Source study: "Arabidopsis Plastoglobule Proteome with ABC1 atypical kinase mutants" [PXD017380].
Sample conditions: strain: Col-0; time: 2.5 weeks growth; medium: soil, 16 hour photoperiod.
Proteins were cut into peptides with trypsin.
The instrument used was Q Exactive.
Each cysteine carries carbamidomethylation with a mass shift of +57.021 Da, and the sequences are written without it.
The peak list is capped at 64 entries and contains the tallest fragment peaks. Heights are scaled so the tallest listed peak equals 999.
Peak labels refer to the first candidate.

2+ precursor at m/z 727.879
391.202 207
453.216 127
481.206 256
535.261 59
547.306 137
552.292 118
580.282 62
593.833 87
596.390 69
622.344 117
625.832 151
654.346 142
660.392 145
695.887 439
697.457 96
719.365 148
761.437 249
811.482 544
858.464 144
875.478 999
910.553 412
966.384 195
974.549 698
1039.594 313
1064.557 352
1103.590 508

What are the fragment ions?
391.202 is y(3) +PM(+15.99)K, 547.306 is y(4) +R, 660.392 is y(5) +L, 761.437 is y(6) +T, 875.478 is y(7) +N, 974.549 is y(8) +V, 1103.590 is y(9) +E, 552.292 is y(9)++, 625.832 is y(10)++ +F, 654.346 is y(11)++ +G, 481.206 is b(4), 580.282 is b(5) +V, 1064.557 is b(9), 596.390 is y(5)-CH4SO, 811.482 is y(7)-CH4SO, 858.464 is y(7)-NH3, 910.553 is y(8)-CH4SO, 1039.594 is y(9)-CH4SO, 593.833 is y(10)-CH4SO++, 622.344 is y(11)-CH4SO++, 453.216 is a(4), 719.365 is prec-NH3++

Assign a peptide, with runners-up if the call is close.
FGFEVNTLRPM(+15.99)K [99%]

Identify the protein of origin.
Glutamate--cysteine ligase, chloroplastic (GSH1, P46309), residues 117 to 128; it is shared, with other genes numbering 3.

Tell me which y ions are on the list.
y3, y4, y5, y6, y7, y8, y9, y10 and y11.

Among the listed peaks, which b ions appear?
b4, b5 and b9.

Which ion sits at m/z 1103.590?
mz=1103.590; ion=y(9); description=the last 9 residues (EVNTLRPMK), charge 1+